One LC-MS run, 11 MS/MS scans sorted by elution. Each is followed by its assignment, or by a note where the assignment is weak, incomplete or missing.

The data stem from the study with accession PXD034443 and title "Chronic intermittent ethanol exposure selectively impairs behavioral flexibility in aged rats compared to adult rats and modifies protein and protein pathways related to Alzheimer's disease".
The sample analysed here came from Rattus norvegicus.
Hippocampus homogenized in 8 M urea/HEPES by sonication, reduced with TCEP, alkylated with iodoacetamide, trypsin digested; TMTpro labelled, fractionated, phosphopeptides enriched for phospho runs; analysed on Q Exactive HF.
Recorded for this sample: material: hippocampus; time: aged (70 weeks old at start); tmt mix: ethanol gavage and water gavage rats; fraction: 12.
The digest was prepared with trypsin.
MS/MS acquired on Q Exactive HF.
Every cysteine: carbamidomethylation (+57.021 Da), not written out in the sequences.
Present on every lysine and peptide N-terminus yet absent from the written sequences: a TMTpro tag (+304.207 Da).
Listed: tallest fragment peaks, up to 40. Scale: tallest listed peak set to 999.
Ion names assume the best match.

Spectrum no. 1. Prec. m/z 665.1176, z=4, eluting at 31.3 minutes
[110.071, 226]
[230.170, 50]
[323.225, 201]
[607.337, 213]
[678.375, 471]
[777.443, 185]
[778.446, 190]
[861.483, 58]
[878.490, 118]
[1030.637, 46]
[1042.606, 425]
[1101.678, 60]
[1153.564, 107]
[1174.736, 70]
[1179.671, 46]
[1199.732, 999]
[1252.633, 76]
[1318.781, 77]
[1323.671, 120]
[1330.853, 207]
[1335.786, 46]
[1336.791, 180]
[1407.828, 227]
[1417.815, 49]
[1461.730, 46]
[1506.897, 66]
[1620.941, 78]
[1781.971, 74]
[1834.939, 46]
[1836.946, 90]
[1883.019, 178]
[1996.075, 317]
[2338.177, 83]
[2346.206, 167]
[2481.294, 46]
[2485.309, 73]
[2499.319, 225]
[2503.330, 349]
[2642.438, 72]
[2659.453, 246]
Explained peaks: no assignments
Best hit: unknown
Observed mass: 2656.441 Da

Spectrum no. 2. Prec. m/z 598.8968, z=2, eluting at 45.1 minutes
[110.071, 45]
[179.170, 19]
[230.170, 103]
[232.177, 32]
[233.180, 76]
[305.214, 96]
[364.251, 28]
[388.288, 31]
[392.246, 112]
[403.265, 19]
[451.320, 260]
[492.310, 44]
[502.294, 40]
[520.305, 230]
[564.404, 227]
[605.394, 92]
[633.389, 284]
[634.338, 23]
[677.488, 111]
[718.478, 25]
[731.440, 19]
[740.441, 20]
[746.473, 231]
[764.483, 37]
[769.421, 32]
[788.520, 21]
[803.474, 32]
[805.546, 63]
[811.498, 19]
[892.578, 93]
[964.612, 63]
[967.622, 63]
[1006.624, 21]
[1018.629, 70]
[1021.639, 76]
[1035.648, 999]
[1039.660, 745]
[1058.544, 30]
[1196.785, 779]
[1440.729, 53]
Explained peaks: no assignments
Best hit: not identified
Observed mass: 1195.779 Da

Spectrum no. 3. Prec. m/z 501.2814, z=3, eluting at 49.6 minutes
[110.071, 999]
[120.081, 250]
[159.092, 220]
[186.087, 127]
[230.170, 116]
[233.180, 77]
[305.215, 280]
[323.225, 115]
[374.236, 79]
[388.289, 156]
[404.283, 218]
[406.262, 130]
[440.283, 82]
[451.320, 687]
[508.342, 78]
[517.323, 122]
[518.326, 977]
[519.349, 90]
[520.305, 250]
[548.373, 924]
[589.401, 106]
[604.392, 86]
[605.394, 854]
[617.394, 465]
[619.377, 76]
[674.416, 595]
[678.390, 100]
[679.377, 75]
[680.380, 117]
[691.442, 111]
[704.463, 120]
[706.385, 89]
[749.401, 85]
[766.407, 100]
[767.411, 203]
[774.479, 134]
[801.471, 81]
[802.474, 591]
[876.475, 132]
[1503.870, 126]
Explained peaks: no assignments
Best hit: unassigned
Observed mass: 1500.822 Da

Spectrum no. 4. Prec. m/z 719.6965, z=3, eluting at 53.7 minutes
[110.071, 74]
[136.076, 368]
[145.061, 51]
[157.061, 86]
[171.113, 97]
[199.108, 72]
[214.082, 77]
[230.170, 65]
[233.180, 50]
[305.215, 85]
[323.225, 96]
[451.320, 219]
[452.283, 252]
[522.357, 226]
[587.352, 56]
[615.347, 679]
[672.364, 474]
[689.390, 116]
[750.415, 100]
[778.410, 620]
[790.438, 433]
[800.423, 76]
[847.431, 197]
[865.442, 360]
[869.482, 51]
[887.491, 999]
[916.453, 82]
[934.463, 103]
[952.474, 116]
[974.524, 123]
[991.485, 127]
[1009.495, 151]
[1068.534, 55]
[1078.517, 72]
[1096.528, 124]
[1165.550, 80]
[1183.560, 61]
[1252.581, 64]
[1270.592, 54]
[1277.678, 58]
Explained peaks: no assignments
Best hit: no confident match
Observed mass: 2156.068 Da

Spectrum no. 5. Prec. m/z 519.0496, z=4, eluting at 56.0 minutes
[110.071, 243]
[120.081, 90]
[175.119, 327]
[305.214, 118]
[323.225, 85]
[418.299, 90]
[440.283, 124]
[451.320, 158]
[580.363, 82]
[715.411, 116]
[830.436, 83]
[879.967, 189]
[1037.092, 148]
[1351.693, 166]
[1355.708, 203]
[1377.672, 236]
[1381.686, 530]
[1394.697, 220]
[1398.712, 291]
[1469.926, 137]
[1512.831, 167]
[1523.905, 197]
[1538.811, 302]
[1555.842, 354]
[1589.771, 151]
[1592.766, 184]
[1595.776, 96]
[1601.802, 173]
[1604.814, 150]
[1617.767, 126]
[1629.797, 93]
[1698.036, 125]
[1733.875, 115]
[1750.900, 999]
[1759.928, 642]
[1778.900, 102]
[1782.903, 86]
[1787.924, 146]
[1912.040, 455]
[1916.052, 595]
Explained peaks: no assignments
Best hit: none found
Observed mass: 2072.169 Da

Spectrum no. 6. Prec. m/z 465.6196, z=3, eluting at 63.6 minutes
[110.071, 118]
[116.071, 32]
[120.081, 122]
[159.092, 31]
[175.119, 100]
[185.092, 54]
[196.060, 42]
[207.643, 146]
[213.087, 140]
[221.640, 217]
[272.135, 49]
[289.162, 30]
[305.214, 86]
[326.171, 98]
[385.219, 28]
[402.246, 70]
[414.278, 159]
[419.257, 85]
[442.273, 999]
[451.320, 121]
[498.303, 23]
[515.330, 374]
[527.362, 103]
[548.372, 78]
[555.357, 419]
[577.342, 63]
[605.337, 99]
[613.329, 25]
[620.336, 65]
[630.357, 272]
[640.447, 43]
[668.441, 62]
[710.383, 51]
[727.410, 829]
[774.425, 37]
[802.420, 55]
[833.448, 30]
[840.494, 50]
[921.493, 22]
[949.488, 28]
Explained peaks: no assignments
Best hit: unassigned
Observed mass: 1393.837 Da

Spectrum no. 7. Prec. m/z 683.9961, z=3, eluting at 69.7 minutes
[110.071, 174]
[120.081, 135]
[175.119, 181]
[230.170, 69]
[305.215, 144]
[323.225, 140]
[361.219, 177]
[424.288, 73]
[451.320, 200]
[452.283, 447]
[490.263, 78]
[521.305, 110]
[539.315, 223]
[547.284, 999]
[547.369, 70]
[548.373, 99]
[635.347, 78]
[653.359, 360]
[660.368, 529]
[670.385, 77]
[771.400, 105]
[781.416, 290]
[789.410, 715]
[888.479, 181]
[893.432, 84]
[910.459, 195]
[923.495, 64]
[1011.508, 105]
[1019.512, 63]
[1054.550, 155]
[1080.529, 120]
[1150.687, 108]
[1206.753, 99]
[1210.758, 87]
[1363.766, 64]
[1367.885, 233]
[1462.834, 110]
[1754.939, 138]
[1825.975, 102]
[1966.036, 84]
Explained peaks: no assignments
Best hit: none found
Observed mass: 2048.966 Da

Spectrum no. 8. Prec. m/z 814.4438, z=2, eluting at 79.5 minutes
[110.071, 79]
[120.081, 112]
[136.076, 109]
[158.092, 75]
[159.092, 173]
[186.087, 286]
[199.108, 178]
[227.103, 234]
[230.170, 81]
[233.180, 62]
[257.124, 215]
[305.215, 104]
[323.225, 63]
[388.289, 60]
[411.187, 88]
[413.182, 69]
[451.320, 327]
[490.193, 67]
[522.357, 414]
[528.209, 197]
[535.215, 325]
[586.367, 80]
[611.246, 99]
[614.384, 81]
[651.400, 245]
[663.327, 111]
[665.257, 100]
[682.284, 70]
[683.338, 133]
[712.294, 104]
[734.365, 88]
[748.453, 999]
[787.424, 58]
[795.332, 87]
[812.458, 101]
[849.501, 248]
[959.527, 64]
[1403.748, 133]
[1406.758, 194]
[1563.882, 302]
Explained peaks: no assignments
Best hit: no peptide assigned
Observed mass: 1626.873 Da

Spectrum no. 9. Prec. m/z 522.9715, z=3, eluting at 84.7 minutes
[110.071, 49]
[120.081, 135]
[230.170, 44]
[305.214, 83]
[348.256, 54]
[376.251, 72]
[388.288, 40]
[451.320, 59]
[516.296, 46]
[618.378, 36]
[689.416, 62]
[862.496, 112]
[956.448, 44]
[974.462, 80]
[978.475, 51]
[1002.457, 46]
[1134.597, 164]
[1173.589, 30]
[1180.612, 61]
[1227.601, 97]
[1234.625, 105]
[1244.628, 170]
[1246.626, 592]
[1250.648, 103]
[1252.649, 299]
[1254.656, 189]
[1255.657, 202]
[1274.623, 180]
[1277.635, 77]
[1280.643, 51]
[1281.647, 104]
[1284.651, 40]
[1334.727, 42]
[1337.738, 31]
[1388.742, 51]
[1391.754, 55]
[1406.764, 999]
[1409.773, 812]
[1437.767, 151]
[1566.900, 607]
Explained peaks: no assignments
Best hit: no peptide assigned
Observed mass: 1565.893 Da

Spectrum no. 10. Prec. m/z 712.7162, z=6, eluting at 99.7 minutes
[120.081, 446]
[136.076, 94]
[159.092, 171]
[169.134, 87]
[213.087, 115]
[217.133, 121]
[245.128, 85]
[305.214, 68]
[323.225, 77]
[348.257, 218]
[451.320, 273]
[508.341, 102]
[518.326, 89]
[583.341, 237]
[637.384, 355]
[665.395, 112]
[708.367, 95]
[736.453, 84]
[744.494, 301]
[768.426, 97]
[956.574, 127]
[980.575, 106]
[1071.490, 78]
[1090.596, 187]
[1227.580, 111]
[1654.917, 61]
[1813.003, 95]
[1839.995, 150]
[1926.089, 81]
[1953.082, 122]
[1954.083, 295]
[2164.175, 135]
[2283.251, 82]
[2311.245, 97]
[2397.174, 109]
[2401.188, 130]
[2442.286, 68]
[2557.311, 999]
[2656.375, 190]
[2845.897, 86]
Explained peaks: no assignments
Best hit: none found
Observed mass: 4270.254 Da

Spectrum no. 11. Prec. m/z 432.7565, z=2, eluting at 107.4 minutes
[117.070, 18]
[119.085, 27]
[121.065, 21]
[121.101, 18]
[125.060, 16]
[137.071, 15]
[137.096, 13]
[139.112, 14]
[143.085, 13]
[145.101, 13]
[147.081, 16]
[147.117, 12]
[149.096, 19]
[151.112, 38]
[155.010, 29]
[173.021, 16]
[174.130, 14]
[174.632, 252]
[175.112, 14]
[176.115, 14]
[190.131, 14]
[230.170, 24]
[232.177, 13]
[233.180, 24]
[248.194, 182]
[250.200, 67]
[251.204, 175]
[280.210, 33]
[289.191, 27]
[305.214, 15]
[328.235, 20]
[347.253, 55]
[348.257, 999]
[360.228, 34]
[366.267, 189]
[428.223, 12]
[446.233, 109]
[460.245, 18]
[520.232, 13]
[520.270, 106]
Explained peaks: no assignments
Best hit: unidentified
Observed mass: 863.498 Da